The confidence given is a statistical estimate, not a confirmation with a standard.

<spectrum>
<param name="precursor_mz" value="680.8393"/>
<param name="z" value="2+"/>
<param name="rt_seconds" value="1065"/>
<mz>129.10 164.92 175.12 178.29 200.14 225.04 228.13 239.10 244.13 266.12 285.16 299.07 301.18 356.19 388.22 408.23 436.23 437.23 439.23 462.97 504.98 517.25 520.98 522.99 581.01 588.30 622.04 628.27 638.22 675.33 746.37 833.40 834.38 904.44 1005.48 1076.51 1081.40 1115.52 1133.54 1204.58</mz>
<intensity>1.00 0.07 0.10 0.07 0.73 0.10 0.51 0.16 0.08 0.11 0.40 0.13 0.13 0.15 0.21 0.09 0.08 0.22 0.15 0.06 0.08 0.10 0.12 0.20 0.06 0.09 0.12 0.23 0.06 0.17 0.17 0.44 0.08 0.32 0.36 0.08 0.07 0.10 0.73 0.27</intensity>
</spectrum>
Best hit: (cam)-VAGATASASAESGPK (0.80)
What each peak is:
301.18 y3
388.22 y4
517.25 y5
588.30 y6
675.33 y7
746.37 y8
833.40 y9
904.44 y10
1005.48 y11
1076.51 y12
1133.54 y13
1204.58 y14
228.13 b2
285.16 b3
356.19 b4
1115.52 y13-H2O
439.23 b5-H2O
129.10 a1
200.14 a2
244.13 internal ATA

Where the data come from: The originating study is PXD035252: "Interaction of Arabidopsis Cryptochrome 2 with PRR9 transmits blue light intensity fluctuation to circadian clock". Source species: Arabidopsis thaliana. The proteins were cleaved with trypsin. The spectra come from Orbitrap Fusion Lumos, and fragmentation was by HCD.